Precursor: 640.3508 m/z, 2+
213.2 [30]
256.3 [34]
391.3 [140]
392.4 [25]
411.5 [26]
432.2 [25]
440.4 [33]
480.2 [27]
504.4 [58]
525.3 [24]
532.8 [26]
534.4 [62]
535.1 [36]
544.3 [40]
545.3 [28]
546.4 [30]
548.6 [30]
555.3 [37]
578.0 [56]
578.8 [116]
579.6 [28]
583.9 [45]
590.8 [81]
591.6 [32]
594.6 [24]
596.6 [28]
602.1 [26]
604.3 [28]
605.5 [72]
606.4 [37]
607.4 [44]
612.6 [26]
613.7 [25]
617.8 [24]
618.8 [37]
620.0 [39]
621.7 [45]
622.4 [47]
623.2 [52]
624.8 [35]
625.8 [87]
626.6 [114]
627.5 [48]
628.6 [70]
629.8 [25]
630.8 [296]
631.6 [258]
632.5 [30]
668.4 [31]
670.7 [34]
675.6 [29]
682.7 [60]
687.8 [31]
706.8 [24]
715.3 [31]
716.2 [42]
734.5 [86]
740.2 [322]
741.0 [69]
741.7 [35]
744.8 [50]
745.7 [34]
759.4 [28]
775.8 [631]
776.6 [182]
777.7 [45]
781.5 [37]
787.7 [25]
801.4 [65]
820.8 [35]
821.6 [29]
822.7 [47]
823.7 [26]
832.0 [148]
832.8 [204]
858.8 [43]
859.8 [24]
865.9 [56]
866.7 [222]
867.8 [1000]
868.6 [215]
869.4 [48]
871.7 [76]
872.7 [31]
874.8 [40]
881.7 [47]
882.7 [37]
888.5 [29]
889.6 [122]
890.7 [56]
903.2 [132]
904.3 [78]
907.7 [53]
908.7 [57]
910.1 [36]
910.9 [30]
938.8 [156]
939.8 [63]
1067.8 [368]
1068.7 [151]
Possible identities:
#1 VIEGFETLPFK (0.99)
Calculated mass: 1278.6860 Da | Precursor mass error: +0.8 ppm | Bonds covered: 7 of 10 | Observed mass: 1278.687 Da | Residues whose order the peaks leave open: V1-I2, P9-K11
Peaks accounted for: 391.3 -> y3; 392.4 -> y3 iso1; 504.4 -> y4; 546.4 -> b5; 605.5 -> y5; 606.4 -> y5 iso1; 675.6 -> b6; 734.5 -> y6; 871.7 -> b8-H2O; 872.7 -> b8-H2O iso1; 881.7 -> y7; 889.6 -> b8; 890.7 -> b8 iso1; 938.8 -> y8; 939.8 -> y8 iso1; 1067.8 -> y9; 1068.7 -> y9 iso1

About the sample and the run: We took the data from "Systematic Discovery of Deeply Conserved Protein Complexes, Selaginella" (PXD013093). In terms of species, the sample is from Selaginella moellendorffii. Protease: trypsin. Note that the instrument was Orbitrap Fusion Lumos. Fragment m/z values are accurate only to about 0.5.